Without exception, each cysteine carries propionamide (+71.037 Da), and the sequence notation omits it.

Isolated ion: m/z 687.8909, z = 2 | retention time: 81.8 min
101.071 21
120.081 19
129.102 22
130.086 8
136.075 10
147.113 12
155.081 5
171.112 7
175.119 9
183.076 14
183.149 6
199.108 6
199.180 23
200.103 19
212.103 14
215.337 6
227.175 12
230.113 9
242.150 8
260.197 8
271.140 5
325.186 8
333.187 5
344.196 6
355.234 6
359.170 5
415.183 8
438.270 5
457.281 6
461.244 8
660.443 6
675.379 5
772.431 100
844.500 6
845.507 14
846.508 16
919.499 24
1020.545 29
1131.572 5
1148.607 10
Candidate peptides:
1. LLQTFPTIQASR - 99%
Mods: none
Precursor mass error: +0.4 ppm
Explained intensity: 67%
Bonds covered: 8 of 11
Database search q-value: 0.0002
Precursor neutral mass: 1373.767 Da
Residues the ladder does not order: T7-I8, A10-S11
Fragment matches: imm Q = 101.07, imm F = 120.08, int PT-CO = 171.11, y1 = 175.12, int PT = 199.11, a2 = 199.18, int QA = 200.10, int QT-H2O = 212.10, b2 = 227.18, int QT = 230.11, int LQ = 242.15, y3 = 333.19, b3 = 355.23, b4-H2O = 438.27, y4 = 461.24, y6 = 675.38, y7 = 772.43, y8 = 919.50, y9 = 1020.55, y10-NH3 = 1131.57, y10 = 1148.61

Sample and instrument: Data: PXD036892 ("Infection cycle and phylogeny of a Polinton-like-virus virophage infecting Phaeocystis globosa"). Conditions of this sample: method: Q Exactive HF. Digest: trypsin. Fragmentation by HCD.